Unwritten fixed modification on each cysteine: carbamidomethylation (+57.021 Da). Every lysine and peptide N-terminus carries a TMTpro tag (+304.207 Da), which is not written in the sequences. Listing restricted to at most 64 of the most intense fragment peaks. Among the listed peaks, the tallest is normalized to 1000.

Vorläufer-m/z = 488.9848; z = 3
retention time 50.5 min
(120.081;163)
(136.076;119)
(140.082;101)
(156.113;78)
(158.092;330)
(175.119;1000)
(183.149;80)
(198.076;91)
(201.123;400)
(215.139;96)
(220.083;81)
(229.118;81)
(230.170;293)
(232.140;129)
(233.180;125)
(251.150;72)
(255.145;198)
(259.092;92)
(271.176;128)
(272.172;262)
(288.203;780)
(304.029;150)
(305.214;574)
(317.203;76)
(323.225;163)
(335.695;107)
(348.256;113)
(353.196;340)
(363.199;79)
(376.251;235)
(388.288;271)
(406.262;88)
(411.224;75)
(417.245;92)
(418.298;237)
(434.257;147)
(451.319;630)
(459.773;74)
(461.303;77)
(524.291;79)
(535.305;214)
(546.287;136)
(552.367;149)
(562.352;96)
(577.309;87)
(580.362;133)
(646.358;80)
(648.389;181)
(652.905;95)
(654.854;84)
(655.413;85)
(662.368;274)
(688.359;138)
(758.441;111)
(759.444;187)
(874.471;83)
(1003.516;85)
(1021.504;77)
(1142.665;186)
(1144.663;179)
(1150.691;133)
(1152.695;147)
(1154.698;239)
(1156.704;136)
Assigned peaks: 175.119 -> y1 | 272.172 -> y2 | 406.262 -> b1 | 535.305 -> b2 | 648.389 -> b3 | 158.092 -> y1-NH3 | 255.145 -> y2-NH3 | 305.214 -> intact tag
What it could be:
#1 TELLKPR (fairly high)
Calculated monoisotopic mass: 1463.9321 Da | Precursor error: +0.3 ppm | Bonds covered: 5 of 6 | Taxon: Rattus norvegicus

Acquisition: The analysed material came from Rattus norvegicus. Recorded for this sample: strain: Wistar (RjHan:WI), male; material: liver; fraction: 2. The proteins underwent trypsin digestion. These are HCD spectra acquired on Q Exactive HF.